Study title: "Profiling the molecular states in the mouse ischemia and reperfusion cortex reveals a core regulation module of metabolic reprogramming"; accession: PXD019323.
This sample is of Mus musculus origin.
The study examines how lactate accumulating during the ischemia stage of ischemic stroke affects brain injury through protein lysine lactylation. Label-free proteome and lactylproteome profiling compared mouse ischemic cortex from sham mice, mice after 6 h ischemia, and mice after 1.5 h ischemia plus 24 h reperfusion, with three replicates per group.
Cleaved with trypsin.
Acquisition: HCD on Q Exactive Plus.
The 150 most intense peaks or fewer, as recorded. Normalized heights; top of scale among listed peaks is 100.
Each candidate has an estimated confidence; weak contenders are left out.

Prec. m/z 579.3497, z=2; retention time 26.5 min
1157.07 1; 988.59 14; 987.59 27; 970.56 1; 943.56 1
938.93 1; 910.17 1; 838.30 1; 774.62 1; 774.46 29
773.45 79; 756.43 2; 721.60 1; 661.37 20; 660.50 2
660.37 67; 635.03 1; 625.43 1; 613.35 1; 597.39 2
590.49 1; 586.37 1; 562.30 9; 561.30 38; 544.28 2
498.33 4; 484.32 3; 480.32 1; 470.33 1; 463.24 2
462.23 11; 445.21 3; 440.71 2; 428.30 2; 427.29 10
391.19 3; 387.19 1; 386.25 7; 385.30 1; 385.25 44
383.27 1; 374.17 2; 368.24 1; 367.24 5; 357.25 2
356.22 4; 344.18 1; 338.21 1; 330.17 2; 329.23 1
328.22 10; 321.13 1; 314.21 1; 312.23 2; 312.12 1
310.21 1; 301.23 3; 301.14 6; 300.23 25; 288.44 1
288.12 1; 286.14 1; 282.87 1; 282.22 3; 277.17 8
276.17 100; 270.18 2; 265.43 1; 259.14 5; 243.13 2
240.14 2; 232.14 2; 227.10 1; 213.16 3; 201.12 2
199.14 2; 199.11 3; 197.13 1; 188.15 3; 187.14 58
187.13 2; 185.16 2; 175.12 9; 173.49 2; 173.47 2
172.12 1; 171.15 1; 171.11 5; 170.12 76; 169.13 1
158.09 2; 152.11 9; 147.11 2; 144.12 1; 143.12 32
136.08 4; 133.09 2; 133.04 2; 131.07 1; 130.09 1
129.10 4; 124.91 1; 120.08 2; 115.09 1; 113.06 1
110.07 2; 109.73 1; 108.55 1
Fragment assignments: 175.12: y1 +R, 276.17: y2 +T, 391.19: y3 +D, 462.23: y4 +A, 561.30: y5 +V, 660.37: y6 +V, 773.45: y7 +L, 987.59: y8 +K[hydroxyisobutyryl], 171.11: b2 +GI, 385.25: b3 +K[hydroxyisobutyryl], 498.33: b4 +L, 597.39: b5 +V, 158.09: y1-NH3, 259.14: y2-NH3, 374.17: y3-NH3, 445.21: y4-NH3, 544.28: y5-NH3, 756.43: y7-NH3, 970.56: y8-NH3, 367.24: b3-H2O, 480.32: b4-H2O, 143.12: a2, 357.25: a3, 470.33: a4, 171.15: int VV-CO, 185.16: int LV-CO, 199.14: int VV, 213.16: int LV, 270.18: int VVA, 288.12: int ADT, 300.23: int IK[hydroxyisobutyryl]-CO, 312.23: int LVV, 328.22: int IK[hydroxyisobutyryl], 383.27: int LVVA, 387.19: int VADT, 427.29: int K[hydroxyisobutyryl]LV, 144.12: a2+i, 172.12: b2+i, 277.17: y2+i, 301.23: int IK[hydroxyisobutyryl]-CO+i, 329.23: int IK[hydroxyisobutyryl]+i, 368.24: b3-H2O+i, 386.25: b3+i, 428.30: int K[hydroxyisobutyryl]LV+i, 463.24: y4+i, 562.30: y5+i, 661.37: y6+i, 774.46: y7+i, 988.59: y8+i
Sequence: GIK[hydroxyisobutyryl]LVVADTR
Confidence: good, 90%
Error: +2.8 ppm | Cleavages seen: 8 of 9 | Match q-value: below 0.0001